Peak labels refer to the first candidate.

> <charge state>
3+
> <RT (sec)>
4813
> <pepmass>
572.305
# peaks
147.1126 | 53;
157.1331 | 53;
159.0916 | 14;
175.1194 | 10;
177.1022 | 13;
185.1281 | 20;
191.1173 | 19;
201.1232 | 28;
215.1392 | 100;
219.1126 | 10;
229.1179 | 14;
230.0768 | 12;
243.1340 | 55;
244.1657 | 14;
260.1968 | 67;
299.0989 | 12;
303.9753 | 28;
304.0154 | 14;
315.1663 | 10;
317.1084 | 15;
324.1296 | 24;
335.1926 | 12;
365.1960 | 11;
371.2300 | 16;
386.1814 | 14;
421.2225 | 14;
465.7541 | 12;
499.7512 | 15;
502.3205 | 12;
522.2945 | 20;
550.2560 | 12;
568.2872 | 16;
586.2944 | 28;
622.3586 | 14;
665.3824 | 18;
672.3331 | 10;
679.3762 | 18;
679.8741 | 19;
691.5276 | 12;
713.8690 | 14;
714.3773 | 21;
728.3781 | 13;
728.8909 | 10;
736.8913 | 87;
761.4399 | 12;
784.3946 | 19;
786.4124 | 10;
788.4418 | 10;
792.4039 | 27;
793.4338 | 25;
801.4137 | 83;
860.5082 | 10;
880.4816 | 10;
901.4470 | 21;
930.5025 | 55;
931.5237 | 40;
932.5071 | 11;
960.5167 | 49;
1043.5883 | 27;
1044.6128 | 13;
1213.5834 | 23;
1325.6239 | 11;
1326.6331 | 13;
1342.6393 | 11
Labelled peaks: 147.1126 is y1; 260.1968 is y2; 502.3205 is y4; 665.3824 is y5; 793.4338 is y6; 930.5025 is y7; 465.7541 is y7++; 1043.5883 is y8; 522.2945 is y8++; 622.3586 is y10++; 679.3762 is y11++; 736.8913 is y12++; 801.4137 is y13++; 243.1340 is b2; 1213.5834 is b10; 371.2300 is y3-H2O; 728.3781 is y12-NH3++; 792.4039 is y13-H2O++; 215.1392 is a2; 201.1232 is internal SL; 230.0768 is internal DN; 299.0989 is internal DNS-H2O; 315.1663 is internal NSL; 317.1084 is internal DNS; 679.8741 is y11++ 13C
Call: IEDNSLLHQYLEIK, 99%
Modified residues: none
Chemical formula: C77H123N19O25
Calculated monoisotopic mass: 1713.8938 Da
Explained intensity: 55%
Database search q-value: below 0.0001
Protein: Glomulin, FKBP associated protein (GLMN, E1BA27)
Location: 347-360
Taxon: Bos taurus

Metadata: The material is from Bos taurus. Conditions of this sample: material: testes parenchyma. Protein digestion was performed with trypsin. Mass spectrometer Q Exactive, fragmentation HCD.